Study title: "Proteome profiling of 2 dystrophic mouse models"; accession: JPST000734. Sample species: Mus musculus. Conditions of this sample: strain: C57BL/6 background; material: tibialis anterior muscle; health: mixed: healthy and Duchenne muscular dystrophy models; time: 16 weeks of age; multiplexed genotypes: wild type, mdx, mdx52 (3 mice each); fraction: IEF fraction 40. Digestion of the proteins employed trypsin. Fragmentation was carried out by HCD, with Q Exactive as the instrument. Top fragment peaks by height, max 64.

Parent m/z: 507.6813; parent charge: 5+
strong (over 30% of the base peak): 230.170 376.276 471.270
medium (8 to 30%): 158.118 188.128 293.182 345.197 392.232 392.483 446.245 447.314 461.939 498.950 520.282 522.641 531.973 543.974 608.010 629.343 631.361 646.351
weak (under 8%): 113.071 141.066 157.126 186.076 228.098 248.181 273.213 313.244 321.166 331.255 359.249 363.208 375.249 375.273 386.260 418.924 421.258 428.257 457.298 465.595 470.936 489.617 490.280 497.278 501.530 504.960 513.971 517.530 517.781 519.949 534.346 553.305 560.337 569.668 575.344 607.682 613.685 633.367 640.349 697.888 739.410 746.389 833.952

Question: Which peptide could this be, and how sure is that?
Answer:
- [+229.1629]-DTPPK[+229.1629]REEM[+15.9949]VLDDSAK[+229.1629] 0.99

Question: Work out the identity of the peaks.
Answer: 230.17 -> cleaved tag | 345.20 -> b1 | 359.25 -> y1-NH3 | 376.28 -> y1 | 428.26 -> b7+++ | 446.25 -> b2 | 447.31 -> y2 | 471.27 -> b8+++ | 520.28 -> b9+++ | 534.35 -> y3 | 553.31 -> b10+++ | 629.34 -> b12+++ | 631.36 -> y4-H2O | 633.37 -> b7-NH3++ | 640.35 -> b4 | 697.89 -> b8-NH3++ | 746.39 -> y5-H2O